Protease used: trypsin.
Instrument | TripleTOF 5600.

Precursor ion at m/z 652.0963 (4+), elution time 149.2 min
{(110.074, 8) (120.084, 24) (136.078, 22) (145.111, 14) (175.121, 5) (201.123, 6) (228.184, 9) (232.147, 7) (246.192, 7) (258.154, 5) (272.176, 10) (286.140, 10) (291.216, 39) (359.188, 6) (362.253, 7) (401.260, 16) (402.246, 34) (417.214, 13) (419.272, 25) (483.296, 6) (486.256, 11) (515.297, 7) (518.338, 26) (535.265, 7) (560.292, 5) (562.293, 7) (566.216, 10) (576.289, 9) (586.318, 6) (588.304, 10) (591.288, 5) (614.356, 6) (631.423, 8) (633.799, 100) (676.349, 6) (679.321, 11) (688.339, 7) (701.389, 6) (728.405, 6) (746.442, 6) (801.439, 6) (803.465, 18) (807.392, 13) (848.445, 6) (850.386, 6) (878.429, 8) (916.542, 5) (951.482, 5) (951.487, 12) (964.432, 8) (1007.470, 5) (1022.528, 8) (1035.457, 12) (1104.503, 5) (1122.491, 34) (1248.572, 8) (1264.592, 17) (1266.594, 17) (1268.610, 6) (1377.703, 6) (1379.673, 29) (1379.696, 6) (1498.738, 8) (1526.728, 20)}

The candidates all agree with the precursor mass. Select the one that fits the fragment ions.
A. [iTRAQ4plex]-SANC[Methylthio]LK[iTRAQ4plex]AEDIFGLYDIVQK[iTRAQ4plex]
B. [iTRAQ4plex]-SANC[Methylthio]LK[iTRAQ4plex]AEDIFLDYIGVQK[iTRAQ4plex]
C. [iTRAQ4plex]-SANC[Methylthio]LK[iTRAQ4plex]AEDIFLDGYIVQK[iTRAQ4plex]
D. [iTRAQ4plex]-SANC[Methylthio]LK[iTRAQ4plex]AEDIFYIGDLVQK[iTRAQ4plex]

D

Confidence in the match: 99%
Fragment ions:
291.216	y1+
419.272	y2+
518.338	y3+
631.423	y4+
746.442	y5+
803.465	y6+
402.246	y6++
916.542	y7+
417.214	b3+
566.216	b4+
951.487	b6+
1022.528	b7+
576.289	b8++
1266.594	b9+
633.799	b9++
1379.696	b10+
1526.728	b11+
401.260	y2-H2O+
1248.572	b9-H2O+
588.304	internal K[iTRAQ4plex]AED
120.084	imm(F)
136.078	imm(Y)